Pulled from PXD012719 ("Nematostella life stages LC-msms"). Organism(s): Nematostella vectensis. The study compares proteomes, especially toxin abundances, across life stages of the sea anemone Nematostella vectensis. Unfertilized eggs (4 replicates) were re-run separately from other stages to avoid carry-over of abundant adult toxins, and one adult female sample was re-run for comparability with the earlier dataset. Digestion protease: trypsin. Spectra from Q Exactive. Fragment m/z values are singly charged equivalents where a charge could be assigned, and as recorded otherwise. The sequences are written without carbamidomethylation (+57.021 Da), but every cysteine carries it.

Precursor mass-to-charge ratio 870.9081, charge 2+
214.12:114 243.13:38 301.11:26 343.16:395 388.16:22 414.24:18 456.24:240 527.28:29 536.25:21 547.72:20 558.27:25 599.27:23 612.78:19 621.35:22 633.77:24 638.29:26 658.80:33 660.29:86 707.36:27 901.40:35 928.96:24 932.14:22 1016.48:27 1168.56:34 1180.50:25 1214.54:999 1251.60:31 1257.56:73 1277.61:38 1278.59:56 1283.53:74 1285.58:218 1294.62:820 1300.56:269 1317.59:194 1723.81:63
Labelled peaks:
1214.54  y10+
1285.58  y11+ +A
214.12  b2+ +[+43.0058]-GL
343.16  b3+ +E
456.24  b4+ +L
527.28  b5+ +A
1257.56  b11+
243.13  int. LE
Rank 1: [+43.0058]-GLELAPTDCWATHAR (very weak)